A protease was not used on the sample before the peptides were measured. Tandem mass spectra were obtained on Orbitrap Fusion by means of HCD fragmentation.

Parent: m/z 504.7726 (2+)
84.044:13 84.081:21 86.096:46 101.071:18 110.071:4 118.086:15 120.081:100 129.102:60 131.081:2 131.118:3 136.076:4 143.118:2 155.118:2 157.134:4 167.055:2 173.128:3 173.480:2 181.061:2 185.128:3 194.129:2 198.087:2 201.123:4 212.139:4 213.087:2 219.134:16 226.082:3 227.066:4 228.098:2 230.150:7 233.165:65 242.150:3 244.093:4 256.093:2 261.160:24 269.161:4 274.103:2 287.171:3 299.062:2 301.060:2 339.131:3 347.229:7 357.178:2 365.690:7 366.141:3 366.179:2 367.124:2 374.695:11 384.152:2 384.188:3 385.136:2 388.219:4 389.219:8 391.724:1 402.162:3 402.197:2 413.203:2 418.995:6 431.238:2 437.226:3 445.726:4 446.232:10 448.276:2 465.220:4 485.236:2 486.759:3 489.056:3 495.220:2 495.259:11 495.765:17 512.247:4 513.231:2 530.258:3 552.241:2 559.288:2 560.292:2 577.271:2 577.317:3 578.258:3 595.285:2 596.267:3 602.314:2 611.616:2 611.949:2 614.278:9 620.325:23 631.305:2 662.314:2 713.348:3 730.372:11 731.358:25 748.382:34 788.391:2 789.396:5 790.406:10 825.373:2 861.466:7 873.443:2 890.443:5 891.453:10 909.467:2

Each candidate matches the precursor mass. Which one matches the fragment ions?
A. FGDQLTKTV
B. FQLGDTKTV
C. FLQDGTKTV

FLQDGTKTV (C). Matched b and y ions: 10 for A, 12 for B and 15 for C.

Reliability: secure
Annotated peaks: 118.086 y1 +V; 219.134 y2 +T; 347.229 y3 +K; 448.276 y4 +T; 620.325 y6 +DG; 748.382 y7 +Q; 374.695 y7++; 861.466 y8 +L; 431.238 y8++; 261.160 b2 +FL; 389.219 b3 +Q; 662.314 b6 +DGT; 790.406 b7 +K; 891.453 b8 +T; 446.232 b8++; 201.123 y2-H2O; 602.314 y6-H2O; 730.372 y7-H2O; 731.358 y7-NH3; 365.690 y7-H2O++; 366.179 y7-NH3++; 873.443 b8-H2O; 437.226 b8-H2O++; 233.165 a2; 495.765 prec-H2O++; 212.139 int TK-H2O; 230.150 int TK; 242.150 int LQ; 244.093 int QD; 256.093 int DGT-H2O; 269.161 int GTK-H2O; 274.103 int DGT; 287.171 int GTK; 357.178 int LQD; 388.219 int GTKT; 402.162 int QDGT; 402.197 int DGTK; 84.044 Imm-Q-NH3; 84.081 Imm-K-NH3; 86.096 Imm-L/I; 101.071 Imm-Q; 120.081 Imm-F